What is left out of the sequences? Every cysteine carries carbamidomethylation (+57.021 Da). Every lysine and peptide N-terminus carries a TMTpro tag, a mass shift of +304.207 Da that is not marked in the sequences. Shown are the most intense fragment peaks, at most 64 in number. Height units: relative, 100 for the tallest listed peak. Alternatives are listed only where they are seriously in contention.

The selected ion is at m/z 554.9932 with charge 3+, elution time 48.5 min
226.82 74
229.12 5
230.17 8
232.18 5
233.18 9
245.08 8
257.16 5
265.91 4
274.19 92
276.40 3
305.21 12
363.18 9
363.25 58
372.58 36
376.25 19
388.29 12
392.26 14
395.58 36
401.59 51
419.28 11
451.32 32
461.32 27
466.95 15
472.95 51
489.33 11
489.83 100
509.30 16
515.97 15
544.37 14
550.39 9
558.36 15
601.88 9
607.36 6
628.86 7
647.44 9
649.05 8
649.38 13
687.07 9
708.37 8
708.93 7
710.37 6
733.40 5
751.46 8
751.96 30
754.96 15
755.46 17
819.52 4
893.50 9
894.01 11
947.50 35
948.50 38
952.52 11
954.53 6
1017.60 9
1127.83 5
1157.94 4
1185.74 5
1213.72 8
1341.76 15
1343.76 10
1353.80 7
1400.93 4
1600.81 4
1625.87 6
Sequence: ALKGHSVDEV
Confidence in the match: very high
Modifications: only the fixed ones
Monoisotopic mass: 1661.9598 Da
Matched intensity: 19%
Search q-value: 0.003
Matched peaks: y2-H2O = 229.12 | cleaved tag = 305.21 | b1 = 376.25 | b3++ = 461.32 | b2 = 489.33 | b4++ = 489.83 | b5++ = 558.36 | b6++ = 601.88 | b8++ = 708.93 | b6-NH3 = 1185.74

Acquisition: The enzyme used for digestion was trypsin. The instrument used was Orbitrap Fusion Lumos.